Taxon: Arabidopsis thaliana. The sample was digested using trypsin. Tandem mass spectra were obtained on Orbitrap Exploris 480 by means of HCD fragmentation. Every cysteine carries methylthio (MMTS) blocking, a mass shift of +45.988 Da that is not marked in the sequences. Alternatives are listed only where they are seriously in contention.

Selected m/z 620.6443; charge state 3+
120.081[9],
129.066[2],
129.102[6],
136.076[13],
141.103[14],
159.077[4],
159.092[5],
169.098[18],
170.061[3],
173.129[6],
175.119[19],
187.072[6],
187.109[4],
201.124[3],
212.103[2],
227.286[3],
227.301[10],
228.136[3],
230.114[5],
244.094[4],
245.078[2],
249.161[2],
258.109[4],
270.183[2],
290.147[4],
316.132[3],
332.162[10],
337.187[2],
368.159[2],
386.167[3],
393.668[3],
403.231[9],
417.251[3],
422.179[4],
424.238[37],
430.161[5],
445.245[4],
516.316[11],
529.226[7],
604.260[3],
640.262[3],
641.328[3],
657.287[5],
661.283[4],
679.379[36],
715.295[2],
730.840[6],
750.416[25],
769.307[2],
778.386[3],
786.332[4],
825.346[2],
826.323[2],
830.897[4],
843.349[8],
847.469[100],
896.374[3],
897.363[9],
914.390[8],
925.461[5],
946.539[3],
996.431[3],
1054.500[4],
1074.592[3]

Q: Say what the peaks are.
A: 175.119 y1 +R | 290.147 y2 +D | 403.231 y3 +L | 516.316 y4 +L | 679.379 y5 +Y | 750.416 y6 +A | 847.469 y7 +P | 424.238 y7 2+ | 946.539 y8 +V | 1074.592 y10 +GA | 187.072 b2 +AD | 430.161 b4 +EN | 529.226 b5 +V | 657.287 b6 +Q | 786.332 b7 +E | 843.349 b8 +G | 914.390 b9 +A | 640.262 b6-NH3 | 769.307 b7-NH3 | 825.346 b8-H2O | 826.323 b8-NH3 | 896.374 b9-H2O | 897.363 b9-NH3 | 996.431 b10-NH3 | 159.077 a2 | 129.066 internal-GA | 141.103 internal-PA-CO | 169.098 internal-PA | 228.136 internal-VQ | 230.114 internal-QE-CO | 244.094 internal-EN | 245.078 internal-DE | 258.109 internal-QE | 332.162 internal-PAY | 386.167 internal-QEGA | 445.245 internal-PAYL | 136.076 Y immonium

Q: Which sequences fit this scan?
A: ADENVQEGAVPAYLLDR - very high

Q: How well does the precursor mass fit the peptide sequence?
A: Calculated m/z: 620.6426; error: +2.7 ppm.

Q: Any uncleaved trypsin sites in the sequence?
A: None.

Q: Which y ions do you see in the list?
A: y1, y2, y3, y4, y5, y6, y7, y8 and y10.